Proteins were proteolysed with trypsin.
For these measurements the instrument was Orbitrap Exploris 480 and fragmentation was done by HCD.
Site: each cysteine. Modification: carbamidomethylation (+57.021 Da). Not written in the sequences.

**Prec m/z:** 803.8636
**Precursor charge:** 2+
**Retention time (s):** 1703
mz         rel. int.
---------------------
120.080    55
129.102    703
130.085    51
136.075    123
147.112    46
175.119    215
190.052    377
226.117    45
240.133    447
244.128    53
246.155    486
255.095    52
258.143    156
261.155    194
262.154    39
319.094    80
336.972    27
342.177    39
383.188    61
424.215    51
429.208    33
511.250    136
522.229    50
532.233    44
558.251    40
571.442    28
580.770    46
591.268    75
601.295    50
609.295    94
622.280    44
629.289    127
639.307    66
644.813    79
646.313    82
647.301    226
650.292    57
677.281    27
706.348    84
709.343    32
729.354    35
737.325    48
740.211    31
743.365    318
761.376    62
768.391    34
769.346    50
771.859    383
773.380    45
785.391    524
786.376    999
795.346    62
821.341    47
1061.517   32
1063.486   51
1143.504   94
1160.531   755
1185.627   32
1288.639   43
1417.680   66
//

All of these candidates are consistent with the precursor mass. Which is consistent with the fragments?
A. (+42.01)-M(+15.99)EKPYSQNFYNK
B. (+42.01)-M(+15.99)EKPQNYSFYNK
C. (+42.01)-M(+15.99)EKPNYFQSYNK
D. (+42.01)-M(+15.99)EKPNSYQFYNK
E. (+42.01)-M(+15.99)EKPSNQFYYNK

Answer: C, (+42.01)-M(+15.99)EKPNYFQSYNK. The matched b and y ions number 12 for A, 12 for B, 16 for C, 12 for D and 12 for E.

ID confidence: firm
Fragment ions: y1 (147.112), y2 (261.155), y3 (424.215), y4 (511.250), y5 (639.307), y6 (786.376), y8 (1063.486), y9 (1160.531), y9++ (580.770), y10 (1288.639), y10++ (644.813), y11 (1417.680), y11++ (709.343), b1 (190.052), b2 (319.094), b6 (821.341), y1-H2O (129.102), y1-NH3 (130.085), y2-NH3 (244.128), y5-NH3 (622.280), y6-NH3 (769.346), y9-NH3 (1143.504), b2-CH4SO (255.095), b3-CH4SO (383.188), prec-CH4SO++ (771.859), prec-NH3++ (795.346), int EK-H2O (240.133), int EK (258.143), int PNYF (522.229), int PNYFQ (650.292), int PNYFQS (737.325), Imm-F (120.080), Imm-Y (136.075)